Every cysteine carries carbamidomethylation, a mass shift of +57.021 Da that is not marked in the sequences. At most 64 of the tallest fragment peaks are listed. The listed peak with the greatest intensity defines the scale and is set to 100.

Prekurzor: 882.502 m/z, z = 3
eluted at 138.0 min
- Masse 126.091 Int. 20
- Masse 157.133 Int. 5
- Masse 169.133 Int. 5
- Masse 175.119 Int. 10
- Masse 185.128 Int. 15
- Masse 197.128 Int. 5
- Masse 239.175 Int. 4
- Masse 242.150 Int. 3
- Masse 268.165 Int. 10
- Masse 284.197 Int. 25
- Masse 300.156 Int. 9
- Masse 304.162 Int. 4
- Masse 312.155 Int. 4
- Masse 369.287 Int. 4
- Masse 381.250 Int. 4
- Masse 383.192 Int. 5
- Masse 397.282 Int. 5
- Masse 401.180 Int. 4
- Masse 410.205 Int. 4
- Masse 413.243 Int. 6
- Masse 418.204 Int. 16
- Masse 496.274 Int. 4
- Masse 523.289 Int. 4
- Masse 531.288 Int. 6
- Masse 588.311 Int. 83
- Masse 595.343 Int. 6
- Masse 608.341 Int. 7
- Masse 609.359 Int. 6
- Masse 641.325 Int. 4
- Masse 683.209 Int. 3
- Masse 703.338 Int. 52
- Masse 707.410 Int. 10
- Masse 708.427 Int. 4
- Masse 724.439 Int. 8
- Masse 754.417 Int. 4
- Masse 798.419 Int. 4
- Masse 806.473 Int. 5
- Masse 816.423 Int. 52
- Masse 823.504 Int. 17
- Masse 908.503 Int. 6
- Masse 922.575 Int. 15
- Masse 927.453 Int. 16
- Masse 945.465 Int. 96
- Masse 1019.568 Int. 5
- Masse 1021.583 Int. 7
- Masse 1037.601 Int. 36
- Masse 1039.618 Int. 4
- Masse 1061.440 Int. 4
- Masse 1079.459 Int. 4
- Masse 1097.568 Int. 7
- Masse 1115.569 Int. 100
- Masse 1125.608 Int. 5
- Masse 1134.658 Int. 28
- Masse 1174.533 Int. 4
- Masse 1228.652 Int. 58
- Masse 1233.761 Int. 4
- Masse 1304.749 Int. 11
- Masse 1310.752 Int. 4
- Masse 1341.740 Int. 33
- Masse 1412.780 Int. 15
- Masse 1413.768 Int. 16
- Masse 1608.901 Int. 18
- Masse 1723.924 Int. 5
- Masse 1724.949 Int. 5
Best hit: LAVIGNGVVVDPVALLK(+42.01)ELDGLNER
ID confidence: high, 90%
Calculated mass: 2644.4800 Da
Matched intensity: 88%
Cleavages seen: 20 of 24
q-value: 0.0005
Source protein: Adenylosuccinate synthetase (purA, P65884)
Position in protein: 65-89
Organism: Staphylococcus aureus
Observed mass: 2644.484 Da
Labelled peaks:
175.119: y1 +R
304.162: y2 +E
418.204: y3 +N
531.288: y4 +L
588.311: y5 +G
703.338: y6 +D
816.423: y7 +L
945.465: y8 +E
1115.569: y9 +K(+42.01)
1228.652: y10 +L
1341.740: y11 +L
1412.780: y12 +A
1608.901: y14 +PV
1723.924: y15 +D
185.128: b2 +LA
284.197: b3 +V
397.282: b4 +I
724.439: b8
823.504: b9 +V
922.575: b10 +V
1037.601: b11 +D
1134.658: b12 +P
1304.749: b14 +VA
401.180: y3-NH3
798.419: y7-H2O
927.453: y8-H2O
1097.568: y9-H2O
608.341: b7-NH3
707.410: b8-NH3
806.473: b9-NH3
157.133: a2
369.287: a4
169.133: internal PV-CO
197.128: internal PV
268.165: internal PVA
300.156: internal K(+42.01)E
312.155: internal VDP
381.250: internal PVAL
383.192: internal DPVA
413.243: internal LK(+42.01)E
126.091: imm(K(ac)-NH3)

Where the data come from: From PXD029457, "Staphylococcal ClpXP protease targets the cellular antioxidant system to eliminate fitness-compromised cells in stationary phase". organism=Staphylococcus aureus. 100 µg protein reduced (DTT), alkylated (iodoacetamide), trypsin digested, C18 cleaned; 500 ng on 50 cm PepMap C18 nanoLC, 155 min gradient; Orbitrap Fusion Lumos DDA, HCD, MS1 120k, MS2 30k. enzyme=trypsin. Run on Orbitrap Fusion Lumos.